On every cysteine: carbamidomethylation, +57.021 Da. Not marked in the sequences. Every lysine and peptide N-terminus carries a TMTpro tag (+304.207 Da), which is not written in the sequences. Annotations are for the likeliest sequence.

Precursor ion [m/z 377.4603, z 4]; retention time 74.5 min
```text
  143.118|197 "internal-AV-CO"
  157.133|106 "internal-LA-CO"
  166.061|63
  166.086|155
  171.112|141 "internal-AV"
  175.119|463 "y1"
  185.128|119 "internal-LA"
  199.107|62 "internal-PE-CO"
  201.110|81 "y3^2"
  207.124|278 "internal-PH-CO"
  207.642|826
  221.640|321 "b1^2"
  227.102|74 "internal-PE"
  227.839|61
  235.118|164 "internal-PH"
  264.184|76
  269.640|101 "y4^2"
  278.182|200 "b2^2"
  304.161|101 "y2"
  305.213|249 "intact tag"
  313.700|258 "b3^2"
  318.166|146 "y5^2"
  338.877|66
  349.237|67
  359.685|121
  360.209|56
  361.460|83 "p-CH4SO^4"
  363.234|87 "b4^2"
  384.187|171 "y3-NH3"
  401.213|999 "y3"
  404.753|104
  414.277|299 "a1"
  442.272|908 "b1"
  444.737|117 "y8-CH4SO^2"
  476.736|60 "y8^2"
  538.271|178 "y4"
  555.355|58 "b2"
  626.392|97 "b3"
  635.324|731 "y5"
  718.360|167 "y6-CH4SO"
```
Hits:
1) HLAVM[+15.9949]PHPER (confident, 99%)
Chemical formula: C60[13C]7H108N18[15N]2O17S; Precursor mass error: +1.5 ppm; Share of listed intensity explained: 81%; Cleavages seen: 9 of 9; From protein: Phosphoribosylformylglycinamidine synthase (PFAS, O15067); Location: 1291-1300; Species: Homo sapiens; Order not shown by the fragments: none

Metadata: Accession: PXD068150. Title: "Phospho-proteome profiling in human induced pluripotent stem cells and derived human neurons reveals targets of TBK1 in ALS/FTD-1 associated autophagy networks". Taxon: Homo sapiens. The study identifies TBK1 phosphorylation targets linked to ALS/FTD by comparing isogenic induced pluripotent stem cell lines with different TBK1 genotypes, both as proliferating stem cells and as induced excitatory neurons. Samples were multiplexed with TMTpro 18-plex labels and analysed by phosphoproteomics normalised to protein abundance. Sample conditions: method: TMTpro 18-plex, Orbitrap HCD MS2. Proteins were proteolysed with trypsin. Ions fragmented via HCD.